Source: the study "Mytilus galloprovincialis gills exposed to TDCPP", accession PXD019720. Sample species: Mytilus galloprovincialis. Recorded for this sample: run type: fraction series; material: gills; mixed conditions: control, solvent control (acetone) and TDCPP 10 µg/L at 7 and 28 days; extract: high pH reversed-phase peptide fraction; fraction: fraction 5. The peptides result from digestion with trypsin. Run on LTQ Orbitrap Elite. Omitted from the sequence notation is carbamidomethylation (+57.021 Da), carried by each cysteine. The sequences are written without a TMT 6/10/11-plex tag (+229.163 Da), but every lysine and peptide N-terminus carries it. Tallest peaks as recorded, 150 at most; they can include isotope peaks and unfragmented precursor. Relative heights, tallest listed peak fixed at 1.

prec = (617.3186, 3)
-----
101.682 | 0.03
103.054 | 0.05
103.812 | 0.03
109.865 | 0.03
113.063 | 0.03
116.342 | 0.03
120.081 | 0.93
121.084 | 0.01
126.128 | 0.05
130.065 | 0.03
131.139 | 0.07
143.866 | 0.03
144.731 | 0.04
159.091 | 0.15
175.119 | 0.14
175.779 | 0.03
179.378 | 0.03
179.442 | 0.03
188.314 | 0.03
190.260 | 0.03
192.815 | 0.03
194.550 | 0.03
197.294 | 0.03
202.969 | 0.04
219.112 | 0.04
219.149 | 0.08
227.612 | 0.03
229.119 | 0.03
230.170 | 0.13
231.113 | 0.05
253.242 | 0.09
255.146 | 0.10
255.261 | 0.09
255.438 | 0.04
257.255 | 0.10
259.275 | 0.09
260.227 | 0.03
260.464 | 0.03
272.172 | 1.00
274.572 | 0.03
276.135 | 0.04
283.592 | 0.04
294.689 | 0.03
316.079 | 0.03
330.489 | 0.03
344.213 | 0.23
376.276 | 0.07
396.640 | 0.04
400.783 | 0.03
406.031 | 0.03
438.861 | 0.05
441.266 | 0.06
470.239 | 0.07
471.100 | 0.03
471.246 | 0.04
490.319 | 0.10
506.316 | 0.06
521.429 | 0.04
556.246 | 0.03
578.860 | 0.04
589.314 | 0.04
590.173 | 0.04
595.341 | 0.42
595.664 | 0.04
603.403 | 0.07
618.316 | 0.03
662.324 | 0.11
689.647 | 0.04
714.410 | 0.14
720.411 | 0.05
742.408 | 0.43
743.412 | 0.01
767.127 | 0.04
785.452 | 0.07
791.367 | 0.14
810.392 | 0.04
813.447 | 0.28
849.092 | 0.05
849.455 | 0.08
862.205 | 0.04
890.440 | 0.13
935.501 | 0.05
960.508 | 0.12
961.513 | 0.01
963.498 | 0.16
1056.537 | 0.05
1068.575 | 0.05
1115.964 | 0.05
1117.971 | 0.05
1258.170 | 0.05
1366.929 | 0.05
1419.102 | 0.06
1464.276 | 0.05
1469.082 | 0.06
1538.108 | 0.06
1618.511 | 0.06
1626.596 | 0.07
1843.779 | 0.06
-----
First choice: NPPGFAFVEFQDPR, near certain, 99%
Calculated monoisotopic mass: 1848.9362 Da; Precursor error: -1.2 ppm; Matched intensity: 58%; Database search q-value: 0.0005; From protein: Splicing factor, arginine/serine-rich 3 (MGAL_10B064556, A0A8B6HGF0); Location: 147-160; Taxon: Mytilus galloprovincialis; Order not fixed by the main ion series: P3-G4, F10-D12
Peak assignments: 120.081 imm F, 121.084 imm F isotope, 126.128 tag reporter, 131.139 tag reporter, 175.119 y1+, 219.112 internal-FA, 229.119 internal-VE, 230.170 cleaved tag, 255.146 y2-NH3+, 272.172 y2+, 276.135 internal-FQ, 344.213 b1+, 441.266 b2+, 470.239 internal-PPGFA, 471.246 internal-PPGFA isotope, 595.341 b4+, 662.324 y5+, 714.410 a5+, 742.408 b5+, 743.412 b5+ isotope, 785.452 a6+, 791.367 y6+, 813.447 b6+, 890.440 y7+, 960.508 b7+, 961.513 b7+ isotope
Probably co-isolated: YIVDENWVINK, charge 3, m/z 617.69; its peaks: 376.276 y1+, 490.319 y2+, 506.316 b2+, 603.403 y3+, 720.411 b4+, 849.455 b5+, 963.498 b6+